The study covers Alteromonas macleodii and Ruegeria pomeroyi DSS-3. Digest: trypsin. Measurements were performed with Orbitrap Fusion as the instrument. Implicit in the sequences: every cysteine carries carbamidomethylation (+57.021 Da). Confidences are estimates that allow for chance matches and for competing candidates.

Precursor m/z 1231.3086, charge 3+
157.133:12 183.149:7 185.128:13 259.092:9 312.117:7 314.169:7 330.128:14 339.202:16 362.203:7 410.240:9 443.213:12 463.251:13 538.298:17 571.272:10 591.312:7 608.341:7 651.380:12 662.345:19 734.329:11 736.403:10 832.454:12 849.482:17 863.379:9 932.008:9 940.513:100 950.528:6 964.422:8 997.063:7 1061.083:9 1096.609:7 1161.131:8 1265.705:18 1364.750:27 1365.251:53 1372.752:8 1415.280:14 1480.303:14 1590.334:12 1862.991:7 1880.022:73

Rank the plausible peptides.
- AIEEAGYETPTPIQAGAIPPALEGRDVLGIAQTGTGK (secure, 99%)

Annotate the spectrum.
157.133 a2; 185.128 b2; 259.092 internal EE; 312.117 internal EEA-H2O; 314.169 b3; 330.128 internal EEA; 339.202 internal PIQ; 362.203 y4; 410.240 internal PIQA; 443.213 b4; 463.251 y5; 538.298 internal PIQAGA; 571.272 b6; 591.312 y6; 608.341 internal PTPIQA; 662.345 y7; 734.329 b7; 832.454 y9; 863.379 b8; 932.008 y19-NH3++; 940.513 y19++; 964.422 b9; 997.063 y20++; 1061.083 y22++; 1096.609 y23++; 1265.705 y26++; 1364.750 y28++; 1365.251 y28++ isotope; 1372.752 y14; 1415.280 y29++; 1862.991 y19-NH3; 1880.022 y19

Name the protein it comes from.
DEAD-box ATP-dependent RNA helicase RhpA (rhlE, Q5LTH1, Ruegeria pomeroyi), residues 16 to 52.

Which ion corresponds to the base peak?
mz=940.513; ion=y19++; description=the last 19 residues (PPALEGRDVLGIAQTGTGK), charge 2+

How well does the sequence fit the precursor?
The mass error is -1.8 ppm, as the calculated m/z is 1231.3108.

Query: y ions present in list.
y4, y5, y6, y7, y9, y14, y19, y20, y22, y23, y26, y28 and y29.